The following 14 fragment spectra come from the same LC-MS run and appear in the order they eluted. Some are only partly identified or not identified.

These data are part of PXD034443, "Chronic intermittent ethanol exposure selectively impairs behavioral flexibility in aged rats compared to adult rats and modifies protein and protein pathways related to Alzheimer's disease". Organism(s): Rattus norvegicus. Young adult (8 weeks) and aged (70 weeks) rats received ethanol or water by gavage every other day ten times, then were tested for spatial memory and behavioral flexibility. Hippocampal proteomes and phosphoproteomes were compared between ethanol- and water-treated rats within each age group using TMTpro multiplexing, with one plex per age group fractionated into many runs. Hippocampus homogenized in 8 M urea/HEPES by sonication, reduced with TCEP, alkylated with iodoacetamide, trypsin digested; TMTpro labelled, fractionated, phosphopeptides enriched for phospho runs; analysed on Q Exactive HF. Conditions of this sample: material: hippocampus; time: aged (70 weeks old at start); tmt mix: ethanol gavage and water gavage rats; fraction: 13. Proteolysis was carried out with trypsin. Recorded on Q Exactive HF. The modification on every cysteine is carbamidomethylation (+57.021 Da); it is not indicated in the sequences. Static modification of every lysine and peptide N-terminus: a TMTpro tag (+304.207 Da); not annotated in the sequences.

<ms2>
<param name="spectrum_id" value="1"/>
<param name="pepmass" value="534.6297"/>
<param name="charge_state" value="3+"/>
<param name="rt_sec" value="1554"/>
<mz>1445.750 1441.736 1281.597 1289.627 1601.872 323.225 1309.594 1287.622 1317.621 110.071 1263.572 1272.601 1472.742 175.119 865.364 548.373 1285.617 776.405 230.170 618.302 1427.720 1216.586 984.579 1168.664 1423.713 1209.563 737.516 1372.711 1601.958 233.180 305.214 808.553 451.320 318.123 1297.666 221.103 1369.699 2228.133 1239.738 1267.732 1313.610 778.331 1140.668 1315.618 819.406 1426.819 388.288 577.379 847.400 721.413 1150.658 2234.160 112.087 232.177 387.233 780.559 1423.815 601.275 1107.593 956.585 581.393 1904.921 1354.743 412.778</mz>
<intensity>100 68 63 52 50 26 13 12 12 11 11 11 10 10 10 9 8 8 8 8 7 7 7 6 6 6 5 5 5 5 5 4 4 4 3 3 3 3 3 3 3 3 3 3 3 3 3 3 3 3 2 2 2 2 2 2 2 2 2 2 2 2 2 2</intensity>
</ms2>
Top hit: KSCPSVCR (fairly confident)
Modified residues: only the fixed ones | Calculated mass: 1600.8675 Da | Bonds covered: 6 of 7
Fragment matches: 175.119 (y_1), 618.302 (y_5), 778.331 (y_6), 865.364 (y_7), 737.516 (b_1), 412.778 (b_2^2), 984.579 (b_3), 1168.664 (b_5), 1267.732 (b_6), 318.123 (y_2-NH3), 601.275 (y_5-NH3), 1150.658 (b_5-H2O), 956.585 (a_3), 1140.668 (a_5), 1239.738 (a_6), 1601.872 (precursor), 112.087 (imm. R-NH3), 305.214 (cleaved tag)

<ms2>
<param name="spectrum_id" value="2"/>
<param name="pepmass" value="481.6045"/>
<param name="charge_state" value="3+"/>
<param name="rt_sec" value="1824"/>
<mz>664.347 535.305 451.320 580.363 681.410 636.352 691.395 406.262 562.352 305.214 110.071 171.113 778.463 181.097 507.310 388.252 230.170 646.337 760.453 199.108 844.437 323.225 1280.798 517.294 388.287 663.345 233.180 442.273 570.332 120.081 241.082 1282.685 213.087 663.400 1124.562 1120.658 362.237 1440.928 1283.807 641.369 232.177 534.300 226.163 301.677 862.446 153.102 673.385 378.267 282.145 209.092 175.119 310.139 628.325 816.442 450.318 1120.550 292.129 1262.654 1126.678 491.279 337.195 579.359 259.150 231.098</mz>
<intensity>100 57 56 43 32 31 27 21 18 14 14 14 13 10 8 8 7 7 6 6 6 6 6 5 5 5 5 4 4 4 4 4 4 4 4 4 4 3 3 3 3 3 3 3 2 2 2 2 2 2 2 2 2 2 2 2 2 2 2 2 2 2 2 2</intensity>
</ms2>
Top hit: TEEPTEK with an M+1 precursor (fairly confident)
Modified residues: only the fixed ones | Calculated mass: 1440.7957 Da | Bonds covered: 6 of 6
Fragment matches: 451.320 (y_1), 226.163 (y_1^2), 580.363 (y_2), 681.410 (y_3), 778.463 (y_4), 406.262 (b_1), 535.305 (b_2), 664.347 (b_3), 862.446 (b_5), 562.352 (y_2-H2O), 663.400 (y_3-H2O), 760.453 (y_4-H2O), 517.294 (b_2-H2O), 646.337 (b_3-H2O), 844.437 (b_5-H2O), 378.267 (a_1), 507.310 (a_2), 636.352 (a_3), 171.113 (int(PT-CO)), 181.097 (int(PT-H2O)), 199.108 (int(PT)), 213.087 (int(TE-H2O)), 231.098 (int(TE)), 305.214 (cleaved tag)

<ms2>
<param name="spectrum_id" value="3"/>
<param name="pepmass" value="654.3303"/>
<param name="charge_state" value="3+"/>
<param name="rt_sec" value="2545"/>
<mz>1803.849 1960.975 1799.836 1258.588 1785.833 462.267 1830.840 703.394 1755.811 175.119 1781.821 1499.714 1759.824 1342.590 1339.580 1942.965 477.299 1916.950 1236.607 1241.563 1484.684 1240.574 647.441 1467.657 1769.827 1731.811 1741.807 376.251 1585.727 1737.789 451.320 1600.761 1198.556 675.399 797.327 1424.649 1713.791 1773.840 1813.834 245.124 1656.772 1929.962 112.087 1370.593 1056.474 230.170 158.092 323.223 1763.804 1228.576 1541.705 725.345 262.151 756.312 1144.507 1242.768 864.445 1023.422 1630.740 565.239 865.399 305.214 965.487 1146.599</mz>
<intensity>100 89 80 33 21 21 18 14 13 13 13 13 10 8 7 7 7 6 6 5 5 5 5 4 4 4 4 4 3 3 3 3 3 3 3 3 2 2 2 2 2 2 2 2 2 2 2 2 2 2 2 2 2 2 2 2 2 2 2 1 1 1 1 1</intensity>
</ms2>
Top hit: ATPEPSSTLSSDTVSR and a sodium ion in place of a proton (+21.982 Da), position not fixed by the fragments (fairly confident)
Fragment matches: 175.119 (y_1), 262.151 (y_2), 462.267 (y_4), 864.445 (y_8), 965.487 (y_9), 1236.607 (y_12), 1484.684 (y_14), 1585.727 (y_15), 376.251 (b_1), 477.299 (b_2), 1499.714 (b_12), 1600.761 (b_13), 158.092 (y_1-NH3), 245.124 (y_2-NH3), 1370.593 (y_13-NH3), 1467.657 (y_14-NH3), 1960.975 (precursor), 112.087 (imm. R-NH3), 305.214 (cleaved tag)

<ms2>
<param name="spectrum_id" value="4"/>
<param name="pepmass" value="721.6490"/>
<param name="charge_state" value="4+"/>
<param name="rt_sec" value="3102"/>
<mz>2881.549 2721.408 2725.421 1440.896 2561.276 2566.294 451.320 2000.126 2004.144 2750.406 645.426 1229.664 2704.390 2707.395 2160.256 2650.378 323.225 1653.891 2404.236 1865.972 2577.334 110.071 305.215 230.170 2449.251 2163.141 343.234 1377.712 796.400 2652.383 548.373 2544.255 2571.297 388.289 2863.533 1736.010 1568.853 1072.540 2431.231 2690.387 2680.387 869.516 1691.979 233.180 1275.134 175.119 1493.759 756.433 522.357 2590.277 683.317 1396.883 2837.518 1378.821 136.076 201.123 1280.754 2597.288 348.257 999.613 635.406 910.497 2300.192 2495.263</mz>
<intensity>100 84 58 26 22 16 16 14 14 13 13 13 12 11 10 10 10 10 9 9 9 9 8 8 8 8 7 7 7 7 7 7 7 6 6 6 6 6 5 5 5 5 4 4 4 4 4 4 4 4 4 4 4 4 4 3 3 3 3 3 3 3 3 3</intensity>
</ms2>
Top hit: MQRPSLPDLSRPNTTSGTGMK with an M+1 precursor (tentative)
Fragment matches: 451.320 (y_1), 1653.891 (y_13), 1865.972 (y_15), 2163.141 (y_18), 1229.664 (b_8), 1568.853 (b_11-NH3), 305.215 (cleaved tag)

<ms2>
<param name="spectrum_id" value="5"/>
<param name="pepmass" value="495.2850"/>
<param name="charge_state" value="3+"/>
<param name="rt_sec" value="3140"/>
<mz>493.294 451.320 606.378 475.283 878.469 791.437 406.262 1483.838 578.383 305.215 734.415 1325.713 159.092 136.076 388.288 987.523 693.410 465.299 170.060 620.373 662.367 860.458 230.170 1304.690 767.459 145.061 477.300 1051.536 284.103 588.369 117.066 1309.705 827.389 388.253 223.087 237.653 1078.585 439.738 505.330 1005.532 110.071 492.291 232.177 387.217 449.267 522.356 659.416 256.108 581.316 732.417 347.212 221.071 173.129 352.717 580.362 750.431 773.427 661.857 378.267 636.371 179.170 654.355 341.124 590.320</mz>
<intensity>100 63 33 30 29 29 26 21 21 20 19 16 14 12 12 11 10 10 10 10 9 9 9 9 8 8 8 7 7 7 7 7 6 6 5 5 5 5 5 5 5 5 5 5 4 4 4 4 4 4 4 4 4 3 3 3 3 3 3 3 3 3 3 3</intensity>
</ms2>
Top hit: TSISGN[-17.0265]WK (tentative)
Fragment matches: 451.320 (y_1), 734.415 (y_3), 791.437 (y_4), 878.469 (y_5), 439.738 (y_5^2), 1078.585 (y_7), 406.262 (b_1), 493.294 (b_2), 606.378 (b_3), 693.410 (b_4), 750.431 (b_5), 620.373 (y_2-NH3), 773.427 (y_4-H2O), 860.458 (y_5-H2O), 475.283 (b_2-H2O), 588.369 (b_3-H2O), 732.417 (b_5-H2O), 378.267 (a_1), 465.299 (a_2), 578.383 (a_3), 1483.838 (precursor), 117.066 (int(SG-CO)), 145.061 (int(SG)), 256.108 (int(N[-17.0265]W-CO)), 284.103 (int(N[-17.0265]W)), 341.124 (int(GN[-17.0265]W)), 159.092 (imm. W), 305.215 (cleaved tag)

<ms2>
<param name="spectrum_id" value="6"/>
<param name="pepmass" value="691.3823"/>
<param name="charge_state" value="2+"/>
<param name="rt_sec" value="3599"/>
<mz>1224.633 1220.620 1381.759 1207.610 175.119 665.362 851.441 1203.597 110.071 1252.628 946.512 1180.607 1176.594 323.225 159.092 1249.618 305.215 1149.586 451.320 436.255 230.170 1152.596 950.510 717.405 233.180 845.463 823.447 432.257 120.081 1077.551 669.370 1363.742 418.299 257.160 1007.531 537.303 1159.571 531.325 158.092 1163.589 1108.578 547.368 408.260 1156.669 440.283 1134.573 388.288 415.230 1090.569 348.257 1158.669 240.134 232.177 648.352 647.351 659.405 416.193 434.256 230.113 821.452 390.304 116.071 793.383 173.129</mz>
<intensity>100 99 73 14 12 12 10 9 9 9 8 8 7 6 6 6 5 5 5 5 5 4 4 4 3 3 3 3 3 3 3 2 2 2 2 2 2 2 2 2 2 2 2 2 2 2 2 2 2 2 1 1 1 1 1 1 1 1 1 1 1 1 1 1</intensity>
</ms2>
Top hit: MTQWVGTVR (confident)
Modified residues: only the fixed ones | Calculated mass: 1380.7508 Da | Bonds covered: 8 of 8
Fragment matches: 175.119 (y_1), 432.257 (y_4), 531.325 (y_5), 717.405 (y_6), 845.463 (y_7), 946.512 (y_8), 436.255 (b_1), 537.303 (b_2), 665.362 (b_3), 851.441 (b_4), 950.510 (b_5), 1007.531 (b_6), 1108.578 (b_7), 158.092 (y_1-NH3), 257.160 (y_2-NH3), 415.230 (y_4-NH3), 647.351 (b_3-H2O), 1090.569 (b_7-H2O), 408.260 (a_1), 823.447 (a_4), 1381.759 (precursor), 159.092 (imm. W), 305.215 (cleaved tag)

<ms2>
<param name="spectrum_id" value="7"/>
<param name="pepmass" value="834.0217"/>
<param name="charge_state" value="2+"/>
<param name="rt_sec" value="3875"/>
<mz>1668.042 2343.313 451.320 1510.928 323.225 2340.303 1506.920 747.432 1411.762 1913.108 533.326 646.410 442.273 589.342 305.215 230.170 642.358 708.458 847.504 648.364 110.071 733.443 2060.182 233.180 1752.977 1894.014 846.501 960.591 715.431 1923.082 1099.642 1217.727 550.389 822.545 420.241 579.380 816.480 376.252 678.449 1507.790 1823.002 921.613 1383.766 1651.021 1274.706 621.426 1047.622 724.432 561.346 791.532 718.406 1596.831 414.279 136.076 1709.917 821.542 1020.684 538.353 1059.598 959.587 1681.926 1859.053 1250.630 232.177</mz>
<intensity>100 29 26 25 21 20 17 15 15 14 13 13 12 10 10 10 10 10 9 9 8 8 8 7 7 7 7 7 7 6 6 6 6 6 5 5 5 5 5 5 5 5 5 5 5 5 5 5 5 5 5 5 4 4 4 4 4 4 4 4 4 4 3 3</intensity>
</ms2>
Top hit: ANSAVVLSAVK (confident)
Modified residues: only the fixed ones | Calculated mass: 1666.0275 Da | Bonds covered: 8 of 10
Fragment matches: 451.320 (y_1), 550.389 (y_2), 621.426 (y_3), 708.458 (y_4), 821.542 (y_5), 376.252 (b_1), 648.364 (b_4), 747.432 (b_5), 846.501 (b_6), 959.587 (b_7), 1099.642 (b_9-H2O), 305.215 (cleaved tag)

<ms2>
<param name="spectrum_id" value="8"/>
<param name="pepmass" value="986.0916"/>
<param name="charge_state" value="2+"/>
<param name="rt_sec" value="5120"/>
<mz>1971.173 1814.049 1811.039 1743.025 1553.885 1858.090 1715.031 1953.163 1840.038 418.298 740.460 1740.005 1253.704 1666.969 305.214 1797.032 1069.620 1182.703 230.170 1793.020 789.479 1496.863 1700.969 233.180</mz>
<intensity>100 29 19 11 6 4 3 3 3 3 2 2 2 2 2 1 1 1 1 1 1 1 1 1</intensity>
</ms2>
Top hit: LGGSAVISLEGKPL with a sodium ion in place of a proton (+21.982 Da); the site is not settled (tentative)
Fragment matches: 1069.620 (y_7), 1182.703 (y_8), 1496.863 (y_12), 1553.885 (y_13), 418.298 (b_1), 789.479 (b_6), 1253.704 (b_10), 1743.025 (b_12), 1715.031 (a_12), 1971.173 (precursor), 305.214 (cleaved tag)

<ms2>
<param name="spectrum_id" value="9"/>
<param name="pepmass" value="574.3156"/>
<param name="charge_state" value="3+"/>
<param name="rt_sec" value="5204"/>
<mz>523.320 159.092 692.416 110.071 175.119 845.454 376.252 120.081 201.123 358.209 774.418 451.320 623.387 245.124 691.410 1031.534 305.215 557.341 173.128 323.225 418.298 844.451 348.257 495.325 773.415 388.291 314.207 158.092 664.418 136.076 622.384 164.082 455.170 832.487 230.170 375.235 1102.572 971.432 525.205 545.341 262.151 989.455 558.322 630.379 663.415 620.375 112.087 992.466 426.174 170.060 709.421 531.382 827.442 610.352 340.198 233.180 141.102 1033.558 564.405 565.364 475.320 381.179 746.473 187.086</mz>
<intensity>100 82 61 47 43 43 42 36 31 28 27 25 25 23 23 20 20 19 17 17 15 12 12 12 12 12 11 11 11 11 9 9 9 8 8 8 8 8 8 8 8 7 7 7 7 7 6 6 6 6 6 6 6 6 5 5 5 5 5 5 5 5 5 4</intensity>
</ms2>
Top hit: AFPAWADTS[-18.0106]ILSR (leaning); or AFPAWADT[-18.0106]SILSR (doubtful); or AFPAWAD[-18.0106]TSILSR (doubtful)
The site of the modification is ambiguous.
Fragment matches, taking the likeliest candidate: 175.119 (y_1), 262.151 (y_2), 375.235 (y_3), 557.341 (y_5), 773.415 (y_7), 844.451 (y_8), 376.252 (b_1), 523.320 (b_2), 620.375 (b_3), 691.410 (b_4), 158.092 (y_1-NH3), 245.124 (y_2-NH3), 358.209 (y_3-NH3), 348.257 (a_1), 495.325 (a_2), 663.415 (a_4), 173.128 (int(LS-CO)), 201.123 (int(LS)), 314.207 (int(ILS)), 112.087 (imm. R-NH3), 120.081 (imm. F), 159.092 (imm. W), 305.215 (cleaved tag)

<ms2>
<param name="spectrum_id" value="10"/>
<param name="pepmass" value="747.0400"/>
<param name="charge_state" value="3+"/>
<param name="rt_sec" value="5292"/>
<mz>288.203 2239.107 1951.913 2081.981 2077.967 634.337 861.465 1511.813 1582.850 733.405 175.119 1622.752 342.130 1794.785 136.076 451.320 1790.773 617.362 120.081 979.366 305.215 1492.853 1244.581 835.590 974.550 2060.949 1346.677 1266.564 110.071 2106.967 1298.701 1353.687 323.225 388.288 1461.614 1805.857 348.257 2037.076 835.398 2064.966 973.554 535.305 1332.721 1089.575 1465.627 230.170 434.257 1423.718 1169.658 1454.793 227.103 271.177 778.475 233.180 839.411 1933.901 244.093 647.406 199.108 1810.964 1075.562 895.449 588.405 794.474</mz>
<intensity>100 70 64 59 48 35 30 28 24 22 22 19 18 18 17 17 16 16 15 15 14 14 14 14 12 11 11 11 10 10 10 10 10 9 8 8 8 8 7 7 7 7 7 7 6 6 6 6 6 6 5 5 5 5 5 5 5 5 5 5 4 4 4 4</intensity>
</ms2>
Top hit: ETPILDGYEYDITDLR with a sodium ion in place of a proton (+21.982 Da) (unlocalised) (tentative)
Fragment matches: 175.119 (y_1), 288.203 (y_2), 617.362 (y_5), 895.449 (y_7), 1266.564 (y_10), 1805.857 (y_15), 434.257 (b_1), 535.305 (b_2), 973.554 (b_6), 1622.752 (b_11), 1951.913 (b_14), 271.177 (y_2-NH3), 1933.901 (b_14-H2O), 2239.107 (precursor), 136.076 (imm. Y), 305.215 (cleaved tag)

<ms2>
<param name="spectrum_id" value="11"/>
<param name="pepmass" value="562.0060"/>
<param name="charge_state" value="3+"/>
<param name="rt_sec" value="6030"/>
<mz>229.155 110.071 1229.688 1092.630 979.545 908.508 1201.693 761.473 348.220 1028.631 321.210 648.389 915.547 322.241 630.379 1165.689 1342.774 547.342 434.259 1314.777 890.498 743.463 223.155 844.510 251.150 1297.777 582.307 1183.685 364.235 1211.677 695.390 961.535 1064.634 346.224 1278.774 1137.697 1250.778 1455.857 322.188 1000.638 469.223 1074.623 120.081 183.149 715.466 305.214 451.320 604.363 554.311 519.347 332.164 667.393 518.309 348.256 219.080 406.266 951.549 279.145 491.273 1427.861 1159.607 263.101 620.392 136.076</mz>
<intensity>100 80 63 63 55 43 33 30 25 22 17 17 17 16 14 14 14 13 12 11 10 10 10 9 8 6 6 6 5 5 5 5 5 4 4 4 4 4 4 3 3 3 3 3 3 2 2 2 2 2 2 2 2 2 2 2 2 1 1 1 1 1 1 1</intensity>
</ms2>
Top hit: ELTLM[+15.9949]ALHIIPL (confident)
Modified residues: oxidation on M5 | Calculated mass: 1682.9966 Da | Bonds covered: 10 of 11
Fragment matches: 229.155 (y_2), 434.259 (b_1), 547.342 (b_2), 648.389 (b_3), 761.473 (b_4), 908.508 (b_5), 979.545 (b_6), 1092.630 (b_7), 1229.688 (b_8), 1342.774 (b_9), 1455.857 (b_10), 630.379 (b_3-H2O), 743.463 (b_4-H2O), 844.510 (b_5-CH4SO), 890.498 (b_5-H2O), 915.547 (b_6-CH4SO), 961.535 (b_6-H2O), 1028.631 (b_7-CH4SO), 1074.623 (b_7-H2O), 1165.689 (b_8-CH4SO), 1211.677 (b_8-H2O), 1278.774 (b_9-CH4SO), 406.266 (a_1), 519.347 (a_2), 620.392 (a_3), 951.549 (a_6), 1064.634 (a_7), 1201.693 (a_8), 1314.777 (a_9), 1427.861 (a_10), 219.080 (int(M[+15.9949]A)), 223.155 (int(LH-CO)), 251.150 (int(LH)), 322.188 (int(ALH)), 332.164 (int(LM[+15.9949]A)), 364.235 (int(LHI)), 469.223 (int(M[+15.9949]ALH)), 110.071 (imm. H), 305.214 (cleaved tag)

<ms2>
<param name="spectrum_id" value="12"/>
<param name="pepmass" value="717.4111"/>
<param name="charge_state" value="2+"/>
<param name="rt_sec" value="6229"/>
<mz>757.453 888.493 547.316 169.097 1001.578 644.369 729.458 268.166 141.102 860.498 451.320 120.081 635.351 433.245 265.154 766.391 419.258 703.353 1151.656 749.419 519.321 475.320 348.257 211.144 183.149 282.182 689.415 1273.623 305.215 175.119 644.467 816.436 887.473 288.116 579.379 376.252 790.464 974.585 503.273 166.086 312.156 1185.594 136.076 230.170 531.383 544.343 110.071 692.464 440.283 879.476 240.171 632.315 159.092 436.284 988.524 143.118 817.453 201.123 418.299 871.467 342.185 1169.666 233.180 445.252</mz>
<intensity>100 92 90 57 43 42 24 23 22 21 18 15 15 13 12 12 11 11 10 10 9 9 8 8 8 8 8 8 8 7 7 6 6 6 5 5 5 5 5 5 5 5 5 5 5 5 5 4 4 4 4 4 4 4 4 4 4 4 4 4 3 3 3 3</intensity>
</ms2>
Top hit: NQPLMLPAVF (confident)
Modified residues: only the fixed ones | Calculated mass: 1432.8073 Da | Bonds covered: 8 of 9
Fragment matches: 166.086 (y_1), 265.154 (y_2), 433.245 (y_4), 419.258 (b_1), 547.316 (b_2), 644.369 (b_3), 757.453 (b_4), 888.493 (b_5), 1001.578 (b_6), 1169.666 (b_8), 871.467 (b_5-NH3), 1151.656 (b_8-H2O), 519.321 (a_2), 729.458 (a_4), 860.498 (a_5), 141.102 (int(PA-CO)), 169.097 (int(PA)), 183.149 (int(PL-CO)), 211.144 (int(PL)), 268.166 (int(PAV)), 282.182 (int(LPA)), 342.185 (int(PLM)), 120.081 (imm. F), 305.215 (cleaved tag)

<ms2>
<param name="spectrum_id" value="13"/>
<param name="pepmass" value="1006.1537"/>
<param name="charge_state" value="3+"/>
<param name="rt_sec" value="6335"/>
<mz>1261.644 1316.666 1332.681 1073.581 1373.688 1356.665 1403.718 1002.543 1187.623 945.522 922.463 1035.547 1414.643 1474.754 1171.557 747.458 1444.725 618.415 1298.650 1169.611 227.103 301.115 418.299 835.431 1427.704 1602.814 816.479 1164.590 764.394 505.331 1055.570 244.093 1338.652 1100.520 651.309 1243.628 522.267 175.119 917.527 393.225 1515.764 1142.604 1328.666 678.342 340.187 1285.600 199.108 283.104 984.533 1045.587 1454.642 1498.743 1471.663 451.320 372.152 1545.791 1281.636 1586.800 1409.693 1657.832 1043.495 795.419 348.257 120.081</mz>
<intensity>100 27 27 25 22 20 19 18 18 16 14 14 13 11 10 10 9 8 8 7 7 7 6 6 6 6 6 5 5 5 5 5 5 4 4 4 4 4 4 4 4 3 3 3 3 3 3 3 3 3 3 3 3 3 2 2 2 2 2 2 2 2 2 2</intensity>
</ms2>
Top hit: LSLES[+79.9663]EGANEGAAAAPELSALEEAFR (confident)
Modified residues: phosphorylation on S5 | Calculated mass: 3015.4399 Da | Bonds covered: 23 of 25
Fragment matches: 175.119 (y_1), 393.225 (y_3), 522.267 (y_4), 651.309 (y_5), 764.394 (y_6), 835.431 (y_7), 922.463 (y_8), 1035.547 (y_9), 1164.590 (y_10), 1261.644 (y_11), 1332.681 (y_12), 1403.718 (y_13), 1474.754 (y_14), 1545.791 (y_15), 1602.814 (y_16), 418.299 (b_1), 505.331 (b_2), 618.415 (b_3), 747.458 (b_4), 1043.495 (b_6), 1100.520 (b_7), 1171.557 (b_8), 1285.600 (b_9), 1414.643 (b_10), 1471.663 (b_11), 1243.628 (y_11-H2O), 816.479 (b_5-H3PO4), 945.522 (b_6-H3PO4), 1002.543 (b_7-H3PO4), 1073.581 (b_8-H3PO4), 1187.623 (b_9-H3PO4), 1316.666 (b_10-H3PO4), 1373.688 (b_11-H3PO4), 1454.642 (b_11-NH3), 1444.725 (b_12-H3PO4), 1515.764 (b_13-H3PO4), 1586.800 (b_14-H3PO4), 1657.832 (b_15-H3PO4), 199.108 (int(PE-CO)), 227.103 (int(PE)), 244.093 (int(NE)), 283.104 (int(NEG-H2O)), 301.115 (int(NEG)), 340.187 (int(PEL)), 372.152 (int(EGAN)), 120.081 (imm. F)

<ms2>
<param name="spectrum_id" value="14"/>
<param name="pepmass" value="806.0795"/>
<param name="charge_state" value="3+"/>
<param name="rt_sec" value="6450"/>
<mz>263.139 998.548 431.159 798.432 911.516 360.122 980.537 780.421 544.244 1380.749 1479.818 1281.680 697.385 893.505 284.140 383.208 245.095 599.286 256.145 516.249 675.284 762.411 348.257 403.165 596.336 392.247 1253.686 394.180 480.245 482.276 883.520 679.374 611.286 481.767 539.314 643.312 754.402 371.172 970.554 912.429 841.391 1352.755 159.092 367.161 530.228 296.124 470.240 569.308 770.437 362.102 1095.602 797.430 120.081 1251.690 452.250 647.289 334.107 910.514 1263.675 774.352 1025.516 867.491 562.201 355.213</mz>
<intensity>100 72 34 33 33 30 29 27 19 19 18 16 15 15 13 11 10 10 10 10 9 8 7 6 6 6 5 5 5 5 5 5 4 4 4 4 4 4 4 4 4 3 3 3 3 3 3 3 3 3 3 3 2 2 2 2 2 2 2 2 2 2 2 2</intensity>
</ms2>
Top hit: SFGTTISPWVVPM[+15.9949]DALMPF (fairly confident); or SFGTTISPWVVP[+15.9949]MDALMPF (doubtful)
The site of the modification is ambiguous.
Modified residues: oxidation on M13 | Calculated mass: 2415.2179 Da | Bonds covered: 13 of 18
Fragment matches, taking the likeliest candidate: 263.139 (y_2), 394.180 (y_3), 392.247 (b_1), 539.314 (b_2), 596.336 (b_3), 697.385 (b_4), 798.432 (b_5), 911.516 (b_6), 998.548 (b_7), 1095.602 (b_8), 1281.680 (b_9), 1380.749 (b_10), 1479.818 (b_11), 679.374 (b_4-H2O), 780.421 (b_5-H2O), 893.505 (b_6-H2O), 980.537 (b_7-H2O), 1263.675 (b_9-H2O), 770.437 (a_5), 883.520 (a_6), 970.554 (a_7), 1253.686 (a_9), 1352.755 (a_10), 245.095 (int(PM[+15.9949])), 256.145 (int(PW-CO)), 284.140 (int(PW)), 334.107 (int(M[+15.9949]DA)), 360.122 (int(PM[+15.9949]D)), 371.172 (int(SPW)), 383.208 (int(PWV)), 431.159 (int(PM[+15.9949]DA)), 470.240 (int(SPWV)), 482.276 (int(PWVV)), 544.244 (int(PM[+15.9949]DAL)), 675.284 (int(PM[+15.9949]DALM)), 120.081 (imm. F), 159.092 (imm. W)